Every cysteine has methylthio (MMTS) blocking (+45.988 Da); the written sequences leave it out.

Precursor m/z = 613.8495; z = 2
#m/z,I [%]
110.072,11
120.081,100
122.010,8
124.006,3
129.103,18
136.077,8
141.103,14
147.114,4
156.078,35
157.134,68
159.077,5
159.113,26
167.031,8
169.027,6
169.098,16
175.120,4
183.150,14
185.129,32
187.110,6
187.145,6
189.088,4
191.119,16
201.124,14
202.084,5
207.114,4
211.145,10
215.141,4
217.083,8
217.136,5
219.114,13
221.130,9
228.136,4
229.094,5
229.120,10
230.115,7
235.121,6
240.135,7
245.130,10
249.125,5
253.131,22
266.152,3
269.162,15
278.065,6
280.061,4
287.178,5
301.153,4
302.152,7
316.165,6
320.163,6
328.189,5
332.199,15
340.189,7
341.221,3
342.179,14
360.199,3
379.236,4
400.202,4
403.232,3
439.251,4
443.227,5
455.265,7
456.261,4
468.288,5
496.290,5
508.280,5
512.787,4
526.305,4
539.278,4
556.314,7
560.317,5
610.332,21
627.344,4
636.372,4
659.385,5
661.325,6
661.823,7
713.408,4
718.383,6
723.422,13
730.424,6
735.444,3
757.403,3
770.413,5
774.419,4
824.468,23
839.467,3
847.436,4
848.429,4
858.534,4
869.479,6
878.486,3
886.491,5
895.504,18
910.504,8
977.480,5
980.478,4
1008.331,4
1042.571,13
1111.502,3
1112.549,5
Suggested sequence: AIFATINNIIH (high)
Molecular formula: C57H91N15O15; Mass error: +2.1 ppm; Protein match: 2-isopropylmalate synthase (LEU4, P06208); Protein positions: 586-596; Cleavage: one end was not made by the enzyme; Stretches of unproven order: A1-I2, N8-I9
Explained peaks:
* 156.078 = y1
* 269.162 = y2
* 496.290 = y4
* 610.332 = y5
* 723.422 = y6
* 824.468 = y7
* 895.504 = y8
* 1042.571 = y9
* 185.129 = b2
* 332.199 = b3
* 403.232 = b4
* 439.251 = y8-H2O++
* 512.787 = y9-H2O++
* 713.408 = b7-H2O
* 157.134 = a2
* 187.145 = internal-TI-CO
* 191.119 = internal-FA-CO
* 215.141 = internal-TI
* 219.114 = internal-FA
* 228.136 = internal-IN
* 229.094 = internal-NN
* 302.152 = internal-FAT-H2O
* 320.163 = internal-FAT
* 341.221 = internal-NII
* 342.179 = internal-INN
* 443.227 = internal-TINN
* 455.265 = internal-INNI
* 110.072 = Imm-H
* 120.081 = Imm-F

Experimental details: Material from Saccharomyces cerevisiae was analysed. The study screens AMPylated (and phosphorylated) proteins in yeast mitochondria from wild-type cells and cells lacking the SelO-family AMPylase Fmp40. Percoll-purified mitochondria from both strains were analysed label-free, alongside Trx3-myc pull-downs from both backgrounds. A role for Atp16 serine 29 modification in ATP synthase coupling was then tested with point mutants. Protease used: trypsin.